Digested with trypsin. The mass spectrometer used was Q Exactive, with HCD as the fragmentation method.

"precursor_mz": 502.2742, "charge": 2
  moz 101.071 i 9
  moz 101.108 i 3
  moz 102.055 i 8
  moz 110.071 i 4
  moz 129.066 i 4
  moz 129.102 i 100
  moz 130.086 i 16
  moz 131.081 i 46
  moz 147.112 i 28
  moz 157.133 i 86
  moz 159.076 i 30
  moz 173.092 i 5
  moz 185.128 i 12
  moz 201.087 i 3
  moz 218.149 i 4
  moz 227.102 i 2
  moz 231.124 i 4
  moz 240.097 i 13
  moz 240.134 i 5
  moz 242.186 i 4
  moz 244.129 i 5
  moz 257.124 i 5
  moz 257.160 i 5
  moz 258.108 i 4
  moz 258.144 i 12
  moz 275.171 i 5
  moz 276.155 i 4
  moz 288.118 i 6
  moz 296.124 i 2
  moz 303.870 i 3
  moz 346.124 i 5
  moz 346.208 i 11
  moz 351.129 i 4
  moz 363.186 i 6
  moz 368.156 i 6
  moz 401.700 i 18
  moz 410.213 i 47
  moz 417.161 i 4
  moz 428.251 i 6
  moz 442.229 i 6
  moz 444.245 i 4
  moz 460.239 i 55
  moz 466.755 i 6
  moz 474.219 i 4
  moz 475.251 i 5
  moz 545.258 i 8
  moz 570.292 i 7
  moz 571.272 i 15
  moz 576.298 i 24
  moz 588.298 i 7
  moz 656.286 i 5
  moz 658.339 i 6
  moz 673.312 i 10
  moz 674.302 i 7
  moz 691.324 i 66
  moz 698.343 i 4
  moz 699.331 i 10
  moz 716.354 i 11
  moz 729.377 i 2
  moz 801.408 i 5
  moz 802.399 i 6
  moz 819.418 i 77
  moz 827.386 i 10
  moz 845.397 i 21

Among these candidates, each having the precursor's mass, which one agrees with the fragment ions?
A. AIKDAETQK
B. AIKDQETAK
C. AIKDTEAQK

Answer: C
For the b and y ions, the match counts are 10 for A, 9 for B and 13 for C.

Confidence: confident, 99%
Peak assignments: Imm-Q = 101.071, Imm-K = 101.108, Imm-E = 102.055, y_1-18 = 129.102, y_1-17 = 130.086, y_1 = 147.112, a_2 = 157.133, int. EA-28 = 173.092, b_2 = 185.128, int. EA = 201.087, int. IK = 242.186, int. KD = 244.129, y_2-18 = 257.160, y_2-17 = 258.144, y_2 = 275.171, int. DTE = 346.124, y_3 = 346.208, y_7-17(2+) = 401.700, y_7(2+) = 410.213, int. DTEA = 417.161, b_4 = 428.251, y_8(2+) = 466.755, int. KDTE = 474.219, y_4 = 475.251, y_5 = 576.298, b_6 = 658.339, y_6-18 = 673.312, y_6-17 = 674.302, y_6 = 691.324, b_7 = 729.377, y_7-18 = 801.408, y_7-17 = 802.399, y_7 = 819.418
Looks chimeric with: SAEQQPSEK (2+, m/z 502.24): b_2 = 159.076, y_2 = 276.155, b_3 = 288.118, y_3 = 363.186, y_4 = 460.239, y_5 = 588.298, y_6 = 716.354, y_7 = 845.397